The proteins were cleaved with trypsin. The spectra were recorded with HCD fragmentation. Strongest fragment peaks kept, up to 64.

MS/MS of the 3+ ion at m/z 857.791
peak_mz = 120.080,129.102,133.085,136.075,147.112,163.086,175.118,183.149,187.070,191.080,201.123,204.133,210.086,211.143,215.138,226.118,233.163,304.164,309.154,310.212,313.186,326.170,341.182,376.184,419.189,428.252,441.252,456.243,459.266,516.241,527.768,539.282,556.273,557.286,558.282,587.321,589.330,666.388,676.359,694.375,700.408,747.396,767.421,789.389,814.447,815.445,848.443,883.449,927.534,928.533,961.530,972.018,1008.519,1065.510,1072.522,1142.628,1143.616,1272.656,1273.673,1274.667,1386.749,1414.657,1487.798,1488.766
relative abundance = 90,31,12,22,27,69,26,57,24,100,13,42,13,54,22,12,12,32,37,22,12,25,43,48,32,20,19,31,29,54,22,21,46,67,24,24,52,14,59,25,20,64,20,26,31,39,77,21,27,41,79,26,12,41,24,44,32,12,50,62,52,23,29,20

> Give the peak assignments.
m/z 120.080: imm(F)
m/z 129.102: y1-18
m/z 147.112: y1
m/z 163.086: a1
m/z 183.149: internal PL-28
m/z 191.080: b1
m/z 201.123: internal TV
m/z 204.133: y2
m/z 211.143: internal PL
m/z 215.138: internal IT
m/z 226.118: internal PGA
m/z 304.164: b2
m/z 326.170: internal LDP
m/z 419.189: b3
m/z 456.243: internal PTSGI
m/z 516.241: b4
m/z 557.286: internal PTSGIT
m/z 589.330: y6
m/z 676.359: y7
m/z 747.396: y8
m/z 848.443: y9
m/z 961.530: y10
m/z 972.018: y21^2+
m/z 1386.749: y15
m/z 1487.798: y16

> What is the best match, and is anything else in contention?
#1 [Carbamyl]-FLDPLPTSGITPGATVLTASGQTVGK (confidence 99%)

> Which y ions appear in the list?
y1, y2, y6, y7, y8, y9, y10, y15, y16 and y21.

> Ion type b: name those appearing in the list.
b1, b2, b3 and b4.

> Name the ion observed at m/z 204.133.
The identity of the m/z 204.133 peak is y2: the last 2 residues (GK), charge 1+.

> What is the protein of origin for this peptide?
Iron-sulfur cluster assembly factor IBA57, mitochondrial (IBA57, Q5T440), residues 284 to 309.